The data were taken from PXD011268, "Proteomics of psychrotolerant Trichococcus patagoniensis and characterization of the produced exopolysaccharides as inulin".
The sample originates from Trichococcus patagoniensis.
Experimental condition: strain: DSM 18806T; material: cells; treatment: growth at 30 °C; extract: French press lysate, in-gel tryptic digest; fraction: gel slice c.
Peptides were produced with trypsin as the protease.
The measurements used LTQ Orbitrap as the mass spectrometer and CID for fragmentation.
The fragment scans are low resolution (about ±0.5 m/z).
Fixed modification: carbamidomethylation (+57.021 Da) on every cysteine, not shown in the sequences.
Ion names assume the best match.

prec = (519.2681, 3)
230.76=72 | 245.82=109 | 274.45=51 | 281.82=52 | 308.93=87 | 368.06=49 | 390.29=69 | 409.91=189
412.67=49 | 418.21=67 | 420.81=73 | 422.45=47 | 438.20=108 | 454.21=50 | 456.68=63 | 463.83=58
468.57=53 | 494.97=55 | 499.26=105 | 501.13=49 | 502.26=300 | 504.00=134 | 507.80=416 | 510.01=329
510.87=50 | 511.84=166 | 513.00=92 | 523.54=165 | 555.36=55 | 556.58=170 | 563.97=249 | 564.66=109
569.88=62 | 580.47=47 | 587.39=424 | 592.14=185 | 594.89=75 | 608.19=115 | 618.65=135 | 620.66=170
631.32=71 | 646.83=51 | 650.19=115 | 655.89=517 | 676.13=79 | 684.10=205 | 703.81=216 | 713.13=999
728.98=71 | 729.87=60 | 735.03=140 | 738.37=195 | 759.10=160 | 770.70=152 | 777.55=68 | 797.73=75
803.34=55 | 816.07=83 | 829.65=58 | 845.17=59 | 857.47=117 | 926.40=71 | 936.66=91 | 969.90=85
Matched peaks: {"563.97": "y10 2+", "620.66": "y11 2+", "655.89": "y12 2+", "713.13": "y13 2+", "926.40": "b8", "463.83": "b8 2+", "499.26": "b9 2+"}
Candidates: {"MNALTHEEATAVIR": "fairly high, 95%"}
PTMs: none
Elemental formula: C65H110N20O22S
Mass error: +0.0 ppm
Bond coverage: 6 of 13
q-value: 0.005
Species: Trichococcus patagoniensis